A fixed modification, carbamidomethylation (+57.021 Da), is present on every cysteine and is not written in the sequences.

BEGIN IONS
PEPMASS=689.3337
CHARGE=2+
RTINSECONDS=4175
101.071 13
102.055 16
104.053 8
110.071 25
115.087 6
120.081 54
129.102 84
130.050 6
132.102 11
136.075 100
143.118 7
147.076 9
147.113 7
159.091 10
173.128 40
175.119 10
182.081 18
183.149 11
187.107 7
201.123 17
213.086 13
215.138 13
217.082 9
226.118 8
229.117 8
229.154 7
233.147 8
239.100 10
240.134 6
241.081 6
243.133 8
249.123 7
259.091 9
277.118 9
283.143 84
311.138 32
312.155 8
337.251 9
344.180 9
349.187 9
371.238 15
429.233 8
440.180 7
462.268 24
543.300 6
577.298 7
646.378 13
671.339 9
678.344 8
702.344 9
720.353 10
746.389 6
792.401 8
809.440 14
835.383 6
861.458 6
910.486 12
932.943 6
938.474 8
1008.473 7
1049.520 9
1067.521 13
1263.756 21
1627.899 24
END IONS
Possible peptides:
#1 YFEEYGKIDTI - 0.99
Modified residues: none | Error: +2.1 ppm | Explained intensity: 43% | Protein match: Heterogeneous nuclear ribonucleoproteins A2/B1 (Hnrnpa2b1, O88569) | Location: 131-141 | Taxon: Mus musculus | Order taken from the database: Y1-F2, G6-D9
Fragment ions: 102.055 = E immonium; 120.081 = F immonium; 132.102 = y1; 136.075 = Y immonium; 215.138 = y2-H2O; 233.147 = y2; 283.143 = a2; 311.138 = b2; 349.187 = int(YGK); 440.180 = b3; 462.268 = int(YGKI); 646.378 = y6; 792.401 = y7-NH3; 809.440 = y7; 938.474 = y8; 1049.520 = y9-H2O; 1067.521 = y9

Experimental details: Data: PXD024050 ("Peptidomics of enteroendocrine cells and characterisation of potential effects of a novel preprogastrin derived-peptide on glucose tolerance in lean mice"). Organism of origin: Mus musculus. No enzymatic digestion preceded the measurement of these peptides. The mass spectrometer used for acquisition was Q Exactive.